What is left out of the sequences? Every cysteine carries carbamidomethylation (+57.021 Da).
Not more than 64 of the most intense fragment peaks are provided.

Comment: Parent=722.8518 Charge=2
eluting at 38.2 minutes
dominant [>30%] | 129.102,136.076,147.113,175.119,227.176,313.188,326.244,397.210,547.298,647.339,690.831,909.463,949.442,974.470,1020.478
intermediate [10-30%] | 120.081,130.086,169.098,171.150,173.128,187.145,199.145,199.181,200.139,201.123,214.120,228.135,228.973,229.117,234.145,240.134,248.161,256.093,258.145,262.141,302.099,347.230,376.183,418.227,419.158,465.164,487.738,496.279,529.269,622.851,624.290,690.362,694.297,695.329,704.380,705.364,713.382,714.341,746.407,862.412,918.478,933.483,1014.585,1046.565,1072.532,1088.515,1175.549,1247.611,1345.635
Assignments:
mz,ion
129.102,y1-H2O
136.076,imm Y
147.113,y1
647.339,y6
909.463,y8
130.086,y1-NH3
746.407,y7
1345.635,y12
1072.532,y9
418.227,y4
714.341,parent-NH3++
529.269,y5-NH3
262.141,y2
Ranking:
- VDGTYYVTQGVDK (99%)
Modified residues: none
Error: +0.6 ppm
Explained intensity: 25%
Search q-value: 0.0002
Stretches of unproven order: D2-T4, T8-Q9, G10-V11
Apparently also in the isolation window: VVNIASGDLGACAAK, 2+, precursor 723.37. Ions: b2 199.145, b3 313.188, y7 690.362, y9 862.412, y10 949.442, y11 1020.478, y13 1247.611

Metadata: Sample details: organism: Metallosphaera javensis; material: whole cells; treatment: none (host monoculture). The peptides come from proteins digested with trypsin. MS instrument: Orbitrap Exploris 480 | fragmentation: HCD.